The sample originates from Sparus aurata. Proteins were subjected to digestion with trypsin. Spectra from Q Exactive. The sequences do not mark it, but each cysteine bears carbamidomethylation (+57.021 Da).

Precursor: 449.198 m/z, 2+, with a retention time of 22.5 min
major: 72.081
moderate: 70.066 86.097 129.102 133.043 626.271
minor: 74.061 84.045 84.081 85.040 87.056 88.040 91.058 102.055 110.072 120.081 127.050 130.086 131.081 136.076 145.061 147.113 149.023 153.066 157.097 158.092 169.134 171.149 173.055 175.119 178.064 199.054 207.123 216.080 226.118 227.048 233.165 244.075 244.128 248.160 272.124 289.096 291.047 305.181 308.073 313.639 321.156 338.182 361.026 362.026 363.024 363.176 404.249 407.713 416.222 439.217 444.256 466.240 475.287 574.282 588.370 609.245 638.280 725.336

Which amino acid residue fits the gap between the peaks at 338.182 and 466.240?
Gap: 128.058 | Match: glutamine (Q) | Residue mass: 128.059

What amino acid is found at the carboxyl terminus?
R = arginine.

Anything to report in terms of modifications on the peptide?
None to report.

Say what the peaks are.
imm(V) at 72.081; imm(Q-NH3) at 84.045; a_1 at 88.040; internal GV-CO at 129.102; imm(C(cam)) at 133.043; imm(Y) at 136.076; a_2 at 145.061; internal GV at 157.097; y_1-NH3 at 158.092; b_2 at 173.055; y_1 at 175.119; a_3 at 244.128; b_3 at 272.124; internal CQ at 289.096; y_4^2+ at 313.639; y_2-NH3 at 321.156; y_2 at 338.182; y_5^2+ at 363.176; y_3 at 466.240; y_4-NH3 at 609.245; y_4 at 626.271; y_5 at 725.336

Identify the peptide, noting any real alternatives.
DGVCQYR
Probability: 0.99